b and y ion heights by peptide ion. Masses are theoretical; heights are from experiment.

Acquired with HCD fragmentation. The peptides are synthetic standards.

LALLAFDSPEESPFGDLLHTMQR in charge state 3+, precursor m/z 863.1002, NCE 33
175.119|8 "y1"; 185.128|64 "b2"; 298.213|100 "b3"; 303.178|7 "y2"; 336.666|2 "y5++"; 393.208|1 "y6++"; 411.297|12 "b4"; 434.218|12 "y3"; 449.750|1 "y7++"; 482.334|9 "b5";
535.266|27 "y4"; 535.774|1 "y9++"; 609.308|2 "y10++"; 629.402|2 "b6"; 657.835|18 "y11++"; 672.325|32 "y5"; 701.351|14 "y12++"; 744.429|1 "b7"; 765.872|7 "y13++"; 785.409|13 "y6";
830.393|4 "y14++"; 878.920|48 "y15++"; 898.493|15 "y7"; 922.436|28 "y16++"; 979.949|13 "y17++"; 1013.520|4 "y8"; 1053.484|20 "y18++"; 1070.541|13 "y9"; 1089.002|17 "y19++"; 1145.544|7 "y20++";
1202.086|1 "y21++"; 1217.609|5 "y10"; 1314.662|43 "y11"; 1401.694|16 "y12"; 1530.737|5 "y13"; 1659.780|2 "y14"; 1756.832|4 "y15"; 1843.864|1 "y16"

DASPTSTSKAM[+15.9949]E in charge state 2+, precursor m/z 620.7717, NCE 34
148.060|15 "y1"; 187.071|34 "b2"; 274.103|19 "b3"; 484.224|100 "y9++"; 527.740|17 "y10++"; 581.260|15 "y5"; 682.308|18 "y6"; 769.340|37 "y7"; 870.387|20 "y8"; 967.440|31 "y9"

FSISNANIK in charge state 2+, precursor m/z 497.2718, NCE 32
147.113|8 "y1"; 235.108|32 "b2"; 260.197|6 "y2"; 348.192|1 "b3"; 374.240|11 "y3"; 380.222|2 "y7++"; 435.224|1 "b4"; 445.277|10 "y4"; 549.267|1 "b5"; 559.320|18 "y5";
620.304|1 "b6"; 646.352|100 "y6"; 734.347|1 "b7"; 759.436|57 "y7"; 846.468|50 "y8"

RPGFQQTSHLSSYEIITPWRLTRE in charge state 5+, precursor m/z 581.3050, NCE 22
148.060|12 "y1"; 293.658|4 "b5++"; 311.183|2 "b3"; 319.847|3 "y7+++"; 353.530|2 "y8+++"; 357.688|2 "b6++"; 391.224|5 "y9+++"; 428.919|5 "y10+++"; 458.251|4 "b4"; 479.267|24 "y7++";
520.257|3 "b9++"; 526.288|3 "y12+++"; 529.791|57 "y8++"; 540.258|3 "b14+++"; 576.799|6 "b10++"; 586.333|100 "y9++"; 620.315|5 "b11++"; 642.875|74 "y10++"; 649.330|4 "b17+++"; 663.831|30 "b12++";
707.396|28 "y11++"; 730.383|11 "y18+++"; 745.363|21 "b13++"; 773.069|4 "y19+++"; 809.884|79 "b14++"; 866.426|22 "b15++"